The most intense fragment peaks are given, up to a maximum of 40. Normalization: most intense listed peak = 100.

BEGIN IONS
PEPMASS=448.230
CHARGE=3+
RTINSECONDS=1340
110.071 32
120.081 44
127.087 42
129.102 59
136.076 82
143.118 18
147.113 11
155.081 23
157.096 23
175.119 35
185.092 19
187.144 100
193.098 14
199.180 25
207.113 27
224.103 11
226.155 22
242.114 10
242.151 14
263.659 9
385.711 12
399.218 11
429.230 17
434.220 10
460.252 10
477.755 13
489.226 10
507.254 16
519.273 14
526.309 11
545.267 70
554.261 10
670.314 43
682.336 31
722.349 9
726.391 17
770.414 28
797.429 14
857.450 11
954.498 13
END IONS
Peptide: GPSFPSPKPGSER (near certain)
Chemical formula: C59H91N17O19
Backbone bonds with an ion: 8 of 12
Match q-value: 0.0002
Source protein: Nectin-2 (NECTIN2, Q92692)
Protein positions: 90-102
Neutral mass: 1341.668 Da
Specificity: one end was not made by the enzyme
Peaks accounted for: y5 = 545.267 | Imm-F = 120.081 | b7 = 670.314 | a2 = 127.087 | y1 = 175.119 | y7 = 770.414 | b2 = 155.081 | y8(2+) = 429.230 | y9 = 954.498 | y9(2+) = 477.755 | y7(2+) = 385.711 | y8 = 857.450 | b3-18 = 224.103 | b3 = 242.114

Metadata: Source organism: Homo sapiens. The sample: material: urine; method: Orbitrap Exploris 480, FAIMS 3 compensation voltages, 180 min gradient. Peptides were generated by digestion with trypsin. Fragmentation method: HCD.